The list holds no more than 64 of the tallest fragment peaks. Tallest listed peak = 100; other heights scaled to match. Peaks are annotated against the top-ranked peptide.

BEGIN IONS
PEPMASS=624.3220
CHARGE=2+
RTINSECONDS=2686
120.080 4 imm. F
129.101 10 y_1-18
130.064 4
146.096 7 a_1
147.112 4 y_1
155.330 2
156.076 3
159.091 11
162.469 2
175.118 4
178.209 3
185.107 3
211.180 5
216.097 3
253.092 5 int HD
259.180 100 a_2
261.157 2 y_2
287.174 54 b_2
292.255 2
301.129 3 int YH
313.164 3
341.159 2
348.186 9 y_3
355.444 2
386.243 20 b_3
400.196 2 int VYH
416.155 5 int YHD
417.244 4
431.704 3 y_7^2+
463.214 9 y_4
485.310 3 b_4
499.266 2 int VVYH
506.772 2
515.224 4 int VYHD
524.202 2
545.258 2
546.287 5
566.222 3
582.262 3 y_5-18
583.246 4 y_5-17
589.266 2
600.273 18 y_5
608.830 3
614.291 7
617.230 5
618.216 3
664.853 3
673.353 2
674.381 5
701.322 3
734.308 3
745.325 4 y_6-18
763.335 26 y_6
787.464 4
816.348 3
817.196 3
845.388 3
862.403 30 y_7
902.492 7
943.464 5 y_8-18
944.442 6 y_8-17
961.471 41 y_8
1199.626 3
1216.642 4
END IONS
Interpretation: [+26.0157]-FLVVYHDSNK
Certainty: 80%
Lower-ranked matches: something else (confidence 20%)
Measured neutral mass: 1246.629 Da

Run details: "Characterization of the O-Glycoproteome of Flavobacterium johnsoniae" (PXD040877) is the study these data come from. Origin (species): Flavobacterium johnsoniae UW101. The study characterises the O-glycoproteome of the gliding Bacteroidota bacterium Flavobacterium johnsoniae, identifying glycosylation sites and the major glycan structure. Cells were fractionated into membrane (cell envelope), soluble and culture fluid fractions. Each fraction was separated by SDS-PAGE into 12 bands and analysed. Experimental condition: strain: UW101; extract: SDS-PAGE gel bands, trypsin digest. Digestion of the proteins employed trypsin. Instrument = Orbitrap Fusion Lumos.